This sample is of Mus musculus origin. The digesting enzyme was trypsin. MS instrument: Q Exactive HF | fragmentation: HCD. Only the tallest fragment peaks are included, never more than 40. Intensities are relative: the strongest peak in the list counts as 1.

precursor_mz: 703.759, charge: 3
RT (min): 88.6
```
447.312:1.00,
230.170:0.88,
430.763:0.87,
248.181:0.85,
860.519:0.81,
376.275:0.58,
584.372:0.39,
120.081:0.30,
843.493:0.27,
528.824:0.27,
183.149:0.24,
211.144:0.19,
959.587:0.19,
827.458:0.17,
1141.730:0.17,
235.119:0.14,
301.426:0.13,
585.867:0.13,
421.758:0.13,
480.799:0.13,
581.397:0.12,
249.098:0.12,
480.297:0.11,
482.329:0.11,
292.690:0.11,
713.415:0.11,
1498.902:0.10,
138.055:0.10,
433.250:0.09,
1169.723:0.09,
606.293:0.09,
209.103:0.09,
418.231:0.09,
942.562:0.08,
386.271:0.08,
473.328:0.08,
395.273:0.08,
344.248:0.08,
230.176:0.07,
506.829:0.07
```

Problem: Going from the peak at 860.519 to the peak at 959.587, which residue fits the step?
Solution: Observed 99.068, residue mass 99.068, matched to valine (V).

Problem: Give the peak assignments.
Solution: imm(F) at 120.08 | int PL-CO at 183.15 | int HA at 209.10 | int PL at 211.14 | intact tag at 230.17 | y3 2+ at 292.69 | y1 at 376.28 | b1 at 386.27 | b5-H2O 2+ at 421.76 | b5 2+ at 430.76 | y2 at 447.31 | b6 2+ at 480.30 | b6 2+ 13C at 480.80 | b2-NH3 at 482.33 | b7 2+ at 528.82 | b3-NH3 at 581.40 | y3 at 584.37 | y4 at 713.42 | y5 at 827.46 | b5-NH3 at 843.49 | b5 at 860.52 | b6-NH3 at 942.56 | b6 at 959.59 | a8 at 1141.73 | b8 at 1169.72

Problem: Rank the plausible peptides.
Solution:
- (tmt)-RLVFDVPLLNEHAK(tmt) (prob. 0.99)

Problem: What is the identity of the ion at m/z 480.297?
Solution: Ion: b6 2+. m/z: 480.297. Corresponds to the first 6 residues (RLVFDV), charge 2+.

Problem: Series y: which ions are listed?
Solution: y1, y2, y3, y4 and y5.